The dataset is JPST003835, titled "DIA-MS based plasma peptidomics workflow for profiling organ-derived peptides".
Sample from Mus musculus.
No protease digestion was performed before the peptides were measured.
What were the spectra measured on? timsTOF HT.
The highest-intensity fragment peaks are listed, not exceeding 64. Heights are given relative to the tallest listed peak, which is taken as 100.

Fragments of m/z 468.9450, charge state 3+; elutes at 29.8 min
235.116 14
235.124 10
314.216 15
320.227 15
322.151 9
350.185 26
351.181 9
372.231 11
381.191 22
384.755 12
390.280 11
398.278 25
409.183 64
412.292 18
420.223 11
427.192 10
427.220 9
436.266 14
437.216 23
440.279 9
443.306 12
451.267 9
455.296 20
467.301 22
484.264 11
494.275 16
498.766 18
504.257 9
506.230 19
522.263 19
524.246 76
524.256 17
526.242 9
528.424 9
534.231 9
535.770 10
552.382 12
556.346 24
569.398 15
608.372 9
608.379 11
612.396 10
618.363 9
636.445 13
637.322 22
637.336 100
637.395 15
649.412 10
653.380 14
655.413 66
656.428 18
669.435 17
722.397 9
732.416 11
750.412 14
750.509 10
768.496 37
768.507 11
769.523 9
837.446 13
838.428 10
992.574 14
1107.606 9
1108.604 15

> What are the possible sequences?
1) VAKVGISLLSSPHP, probability 0.99

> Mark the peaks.
350.185: y_3; 437.216: y_4; 524.246: y_5; 637.336: y_6; 750.412: y_7; 837.446: y_8; 653.380: y_13^2; 398.278: b_4; 455.296: b_5; 655.413: b_7; 768.496: b_8; 384.755: b_8^2; 506.230: y_5-H2O; 732.416: y_7-H2O; 637.395: b_7-H2O; 322.151: int. SPH; 409.183: int. SSPH

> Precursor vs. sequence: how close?
By calculation the m/z is 468.9452, which means an error of -0.3 ppm.

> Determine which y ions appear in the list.
y3, y4, y5, y6, y7, y8 and y13.